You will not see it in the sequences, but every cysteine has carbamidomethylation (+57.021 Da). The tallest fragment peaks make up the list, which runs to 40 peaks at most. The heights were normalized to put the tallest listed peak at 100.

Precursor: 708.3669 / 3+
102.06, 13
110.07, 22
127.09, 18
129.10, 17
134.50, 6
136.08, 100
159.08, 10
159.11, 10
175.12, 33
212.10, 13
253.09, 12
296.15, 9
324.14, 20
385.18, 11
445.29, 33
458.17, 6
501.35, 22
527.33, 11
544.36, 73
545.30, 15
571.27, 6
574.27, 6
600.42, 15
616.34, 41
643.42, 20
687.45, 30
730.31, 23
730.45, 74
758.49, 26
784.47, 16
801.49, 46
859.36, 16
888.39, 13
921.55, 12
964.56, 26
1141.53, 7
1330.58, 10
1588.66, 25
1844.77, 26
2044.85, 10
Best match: ASAMNVQGELSAYASVVVK[+43.0058]R
Certainty: 90%
Modified residues: carbamylation on K19 | Precursor error: -2.5 ppm | Share of listed intensity explained: 55% | Protein match: Myomesin-1 (Myom1, Q62234) | Protein's organism: Mus musculus | Measured neutral mass: 2122.079 Da | Order not fixed by the main ion series: A1-S2, A3-V6, Q7-E9, L10-A12, V18-K19
Identified fragments: [(102.06, "imm E"), (136.08, "imm Y"), (159.08, "b2"), (175.12, "y1"), (212.10, "b3-H2O"), (445.29, "y3"), (458.17, "b5-NH3"), (527.33, "y4-NH3"), (544.36, "y4"), (574.27, "b6"), (643.42, "y5"), (730.45, "y6"), (784.47, "y7-NH3"), (801.49, "y7"), (888.39, "b9"), (964.56, "y8"), (1141.53, "b12-H2O")]

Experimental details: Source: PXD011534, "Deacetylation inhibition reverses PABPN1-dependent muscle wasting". Species of origin: Mus musculus. Recorded for this sample: genotype: PABPN1 knockdown (shRNA); extract: acetyl-lysine peptide enrichment. The protease here was trypsin. The instrument was Q Exactive.